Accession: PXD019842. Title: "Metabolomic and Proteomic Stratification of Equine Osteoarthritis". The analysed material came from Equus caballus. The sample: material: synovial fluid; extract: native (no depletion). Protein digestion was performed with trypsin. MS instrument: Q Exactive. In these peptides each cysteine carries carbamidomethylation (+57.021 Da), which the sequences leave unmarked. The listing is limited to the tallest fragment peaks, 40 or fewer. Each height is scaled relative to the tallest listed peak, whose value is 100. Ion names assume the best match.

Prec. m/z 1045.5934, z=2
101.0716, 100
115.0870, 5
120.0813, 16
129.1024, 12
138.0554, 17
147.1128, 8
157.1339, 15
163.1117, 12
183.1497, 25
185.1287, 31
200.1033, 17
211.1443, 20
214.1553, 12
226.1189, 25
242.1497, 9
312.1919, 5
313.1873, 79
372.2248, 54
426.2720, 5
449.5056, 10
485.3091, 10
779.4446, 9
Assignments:
101.07	imm Q
120.08	imm F
129.10	y1-18
147.11	y1
157.13	a2
183.15	int(LP-28)
185.13	b2
200.10	int(AQ)
211.14	int(LP)
214.16	int(QL-28)
226.12	int(PQ)
242.15	int(QL)
312.19	int(PLT)
313.19	b3
372.22	y3
426.27	b4
485.31	y4
779.44	y6
Best hit: IAQLPLTGSMSIVFFLPQK
Conf.: 0.90
Runners-up: none
Mods: none
Theoretical neutral mass: 2089.1646 Da
Matched intensity: 91%
Bonds covered: 7 of 18
Neutral mass: 2089.172 Da